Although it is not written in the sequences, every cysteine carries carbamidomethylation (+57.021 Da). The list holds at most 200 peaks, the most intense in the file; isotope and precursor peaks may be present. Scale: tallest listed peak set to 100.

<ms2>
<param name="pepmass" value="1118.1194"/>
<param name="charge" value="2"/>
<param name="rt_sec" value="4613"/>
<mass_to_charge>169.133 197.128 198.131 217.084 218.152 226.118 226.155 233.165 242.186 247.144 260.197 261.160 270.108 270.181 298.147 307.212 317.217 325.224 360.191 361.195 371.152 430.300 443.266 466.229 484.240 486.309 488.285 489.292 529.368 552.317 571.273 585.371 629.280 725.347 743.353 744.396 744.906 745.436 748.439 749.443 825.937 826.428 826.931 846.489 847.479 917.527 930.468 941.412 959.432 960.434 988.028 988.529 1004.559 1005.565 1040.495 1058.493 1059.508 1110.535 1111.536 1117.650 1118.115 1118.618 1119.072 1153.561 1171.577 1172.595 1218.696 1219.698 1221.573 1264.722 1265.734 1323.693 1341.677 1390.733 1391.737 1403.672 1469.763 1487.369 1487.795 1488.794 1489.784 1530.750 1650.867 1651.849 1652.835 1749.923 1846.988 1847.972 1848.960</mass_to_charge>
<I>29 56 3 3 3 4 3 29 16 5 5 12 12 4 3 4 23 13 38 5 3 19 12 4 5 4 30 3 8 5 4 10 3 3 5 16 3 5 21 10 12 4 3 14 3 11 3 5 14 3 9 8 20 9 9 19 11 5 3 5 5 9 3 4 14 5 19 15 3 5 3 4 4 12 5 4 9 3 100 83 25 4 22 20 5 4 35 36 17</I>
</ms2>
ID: FLKPVYPGDTLASTSEVIGLK
Posterior probability: 0.98
Molecular formula: C104H167N23O31
Calculated monoisotopic mass: 2234.2198 Da
Measured neutral mass: 2234.224 Da
Marked peaks:
ion	m/z
y2 +LK	260.20
y3 +G	317.22
y4 +I	430.30
y5 +V	529.37
y7 +SE	745.44
y8 +T	846.49
y10 +AS	1004.56
y12 +TL	1218.70
y14 +GD	1390.73
y15 +P	1487.80
y15²⁺	744.40
y16 +Y	1650.87
y16²⁺	825.94
y17 +V	1749.92
y18 +P	1846.99
y19²⁺ +K	988.03
b2 +FL	261.16
b4 +KP	486.31
b5 +V	585.37
b6 +Y	748.44
y2-H2O	242.19
y15-H2O	1469.76
a2	233.17
p²⁺	1118.12
int. PV-CO	169.13
int. PV	197.13
int. KP	226.16
int. PGD	270.11
int. VIG	270.18
int. KPV	325.22
int. PVY	360.19
int. PGDTL	484.24
int. KPVY	488.29
int. PV M+1	198.13
int. PVY M+1	361.20
int. KPVY M+1	489.29
b6 M+1	749.44
y19²⁺ M+1	988.53
y10 M+1	1005.57
p²⁺ M+1	1118.62
y12 M+1	1219.70
y14 M+1	1391.74
y15 M+1	1488.79

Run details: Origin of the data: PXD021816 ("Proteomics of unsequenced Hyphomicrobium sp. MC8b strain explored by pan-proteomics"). Origin (species): Hyphomicrobium sp. MC8b. The sample: strain: MC8b; material: cells; medium: mineral minimal medium; time: exponential phase; genome: PRJEB40967. Enzyme used for proteolysis: trypsin. Instrument: Q Exactive HF.